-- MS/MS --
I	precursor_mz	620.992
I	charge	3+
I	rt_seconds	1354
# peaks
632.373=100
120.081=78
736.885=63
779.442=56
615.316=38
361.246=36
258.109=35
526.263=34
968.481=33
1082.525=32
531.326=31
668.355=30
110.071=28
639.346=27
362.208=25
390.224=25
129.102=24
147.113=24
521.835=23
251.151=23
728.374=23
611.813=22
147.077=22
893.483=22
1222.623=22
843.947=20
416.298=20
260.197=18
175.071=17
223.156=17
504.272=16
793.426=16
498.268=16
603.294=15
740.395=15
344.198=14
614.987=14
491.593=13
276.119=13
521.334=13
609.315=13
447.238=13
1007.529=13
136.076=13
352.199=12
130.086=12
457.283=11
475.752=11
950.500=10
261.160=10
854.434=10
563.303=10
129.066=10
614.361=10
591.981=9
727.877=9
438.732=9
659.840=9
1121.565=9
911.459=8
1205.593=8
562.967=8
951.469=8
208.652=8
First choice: SSTLHITNGGNFTDRLK
Chance of being right: 99%
Elemental formula: C79H129N25O27
Cleavages seen: 16 of 16
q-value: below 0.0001
From protein: DUF1835 domain-containing protein (Celly_2925, F0RC78)
Location: 2-18
Precursor neutral mass: 1859.954 Da
Stretches of unproven order: none
Peak labels: immonium H = 110.071; immonium F = 120.081; y1-H2O = 129.102; y1-NH3 = 130.086; a2 = 147.077; y1 = 147.113; b2 = 175.071; y3 2+ = 208.652; int LH-CO = 223.156; int LH = 251.151; b3-H2O = 258.109; y2 = 260.197; b3 = 276.119; int TLH = 352.199; y6 2+ = 390.224; y3 = 416.298; y7-NH3 2+ = 438.732; y8 2+ = 475.752; a5 = 498.268; y9 2+ = 504.272; b5 = 526.263; y4 = 531.326; y15 3+ = 562.967; y15 3+ isotope = 563.303; y16 3+ = 591.981; y11-NH3 2+ = 603.294; y11 2+ = 611.813; y5-H2O = 614.361; parent-H2O 3+ = 614.987; parent-NH3 3+ = 615.316; y5 = 632.373; b6 = 639.346; y12-NH3 2+ = 659.840; y12 2+ = 668.355; y13-H2O 2+ = 727.877; y13-NH3 2+ = 728.374; y13 2+ = 736.885; b7 = 740.395; y6 = 779.442; y14 2+ = 793.426; y15 2+ = 843.947; b8 = 854.434; y7 = 893.483; b9 = 911.459; y8 = 950.500; b10 = 968.481; y9 = 1007.529; b11 = 1082.525; y10 = 1121.565; y11-NH3 = 1205.593; y11 = 1222.623

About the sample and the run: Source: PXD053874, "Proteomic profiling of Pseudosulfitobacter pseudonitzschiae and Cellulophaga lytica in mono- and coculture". Organisms in this study: Cellulophaga lytica and Pseudosulfitobacter pseudonitzschiae. Sample details: material: cells from agar colonies; medium: RMAR agar (1.2% agar). Enzymatic digestion was performed using trypsin. Recorded with HCD fragmentation (instrument: Orbitrap Exploris 480).